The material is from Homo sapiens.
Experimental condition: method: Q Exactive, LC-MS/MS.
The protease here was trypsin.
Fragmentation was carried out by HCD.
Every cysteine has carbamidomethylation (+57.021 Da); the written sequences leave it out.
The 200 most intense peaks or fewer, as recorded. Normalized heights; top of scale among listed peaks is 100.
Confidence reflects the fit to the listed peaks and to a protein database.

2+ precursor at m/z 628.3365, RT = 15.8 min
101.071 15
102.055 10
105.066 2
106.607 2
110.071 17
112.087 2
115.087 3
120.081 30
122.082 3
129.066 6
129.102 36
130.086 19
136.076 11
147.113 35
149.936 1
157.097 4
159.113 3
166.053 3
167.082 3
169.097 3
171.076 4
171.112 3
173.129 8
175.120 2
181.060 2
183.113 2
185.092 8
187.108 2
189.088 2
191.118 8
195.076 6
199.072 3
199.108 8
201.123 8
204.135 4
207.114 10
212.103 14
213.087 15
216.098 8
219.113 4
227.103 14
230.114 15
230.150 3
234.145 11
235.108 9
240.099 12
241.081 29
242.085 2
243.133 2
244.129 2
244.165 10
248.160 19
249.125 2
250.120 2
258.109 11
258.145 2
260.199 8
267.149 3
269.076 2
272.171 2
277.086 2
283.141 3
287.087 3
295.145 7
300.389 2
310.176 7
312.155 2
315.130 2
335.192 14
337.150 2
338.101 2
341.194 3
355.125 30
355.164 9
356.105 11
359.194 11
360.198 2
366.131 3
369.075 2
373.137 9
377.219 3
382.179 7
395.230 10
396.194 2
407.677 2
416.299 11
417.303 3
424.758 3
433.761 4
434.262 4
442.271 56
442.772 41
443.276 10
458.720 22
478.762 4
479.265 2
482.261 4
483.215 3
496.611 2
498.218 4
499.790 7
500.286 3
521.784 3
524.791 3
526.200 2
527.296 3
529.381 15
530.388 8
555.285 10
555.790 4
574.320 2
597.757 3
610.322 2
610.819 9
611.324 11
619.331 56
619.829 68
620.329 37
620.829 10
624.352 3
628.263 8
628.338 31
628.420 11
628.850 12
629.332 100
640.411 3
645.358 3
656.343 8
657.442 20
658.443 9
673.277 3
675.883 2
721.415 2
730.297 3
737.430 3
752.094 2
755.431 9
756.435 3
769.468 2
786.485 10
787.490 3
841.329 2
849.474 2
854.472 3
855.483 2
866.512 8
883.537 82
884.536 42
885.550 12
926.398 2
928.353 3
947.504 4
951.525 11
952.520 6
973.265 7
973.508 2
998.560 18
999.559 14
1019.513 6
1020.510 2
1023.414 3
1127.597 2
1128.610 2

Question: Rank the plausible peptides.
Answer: {"QEDPEQLRLK": 0.99}

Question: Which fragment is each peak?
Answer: 101.07 a1, 102.06 immonium E, 112.09 immonium R-NH3, 129.10 y1-H2O, 130.09 y1-NH3, 147.11 y1, 185.09 int(DP-CO), 199.11 int(PE-CO), 213.09 int(DP), 227.10 int(PE), 230.11 a2, 240.10 b2-H2O, 241.08 b2-NH3, 242.09 b2-NH3 isotope, 258.11 b2, 260.20 y2, 337.15 int(PEQ-H2O), 355.13 b3-H2O, 355.16 int(PEQ), 356.11 b3-NH3, 373.14 b3, 416.30 y3, 417.30 y3 isotope, 433.76 y7-NH3 2+, 434.26 y7-NH3 2+ isotope, 442.27 y7 2+, 442.77 y7 2+ isotope, 443.28 y7 2+ 2nd isotope, 499.79 y8 2+, 527.30 int(EQLR), 529.38 y4, 530.39 y4 isotope, 555.29 b9 2+, 555.79 b9 2+ isotope, 619.33 prec-H2O 2+, 619.83 prec-NH3 2+, 620.33 prec-NH3 2+ isotope, 620.83 prec-NH3 2+ 2nd isotope, 628.34 prec 2+, 640.41 y5-NH3, 657.44 y5, 658.44 y5 isotope, 737.43 int(PEQLRL), 769.47 y6-NH3, 786.49 y6, 787.49 y6 isotope, 866.51 y7-NH3, 883.54 y7, 884.54 y7 isotope, 998.56 y8, 999.56 y8 isotope, 1127.60 y9